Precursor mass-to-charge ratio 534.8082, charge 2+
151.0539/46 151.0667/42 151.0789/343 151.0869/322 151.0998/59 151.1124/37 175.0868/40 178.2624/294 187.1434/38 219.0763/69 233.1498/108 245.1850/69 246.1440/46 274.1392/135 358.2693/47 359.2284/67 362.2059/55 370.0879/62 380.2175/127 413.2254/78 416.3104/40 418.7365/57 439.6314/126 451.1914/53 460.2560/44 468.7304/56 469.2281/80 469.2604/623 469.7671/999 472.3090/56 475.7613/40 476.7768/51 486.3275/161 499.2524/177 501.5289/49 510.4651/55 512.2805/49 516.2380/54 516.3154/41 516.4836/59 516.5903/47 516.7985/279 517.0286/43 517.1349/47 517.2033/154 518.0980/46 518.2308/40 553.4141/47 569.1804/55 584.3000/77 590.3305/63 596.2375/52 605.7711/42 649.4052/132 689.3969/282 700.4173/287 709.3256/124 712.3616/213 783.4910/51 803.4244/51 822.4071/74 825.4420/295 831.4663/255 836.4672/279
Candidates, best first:
- HLLPEVFTL: moderate, 80%
Labelled peaks:
233.1498  y2
380.2175  y3
590.3305  b5
689.3969  b6
836.4672  b7
418.7365  b7²⁺
469.2604  b8²⁺
362.2059  y3-H2O
460.2560  b8-H2O²⁺

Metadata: The sample derives from Homo sapiens. Conditions of this sample: material: brain tumor tissue; clinical group: medulloblastoma; extract: HLA class I immunoprecipitation (W6/32). The peptides under study were measured in the absence of a protease digestion step. Spectra from Orbitrap Fusion Lumos, fragmentation method CID.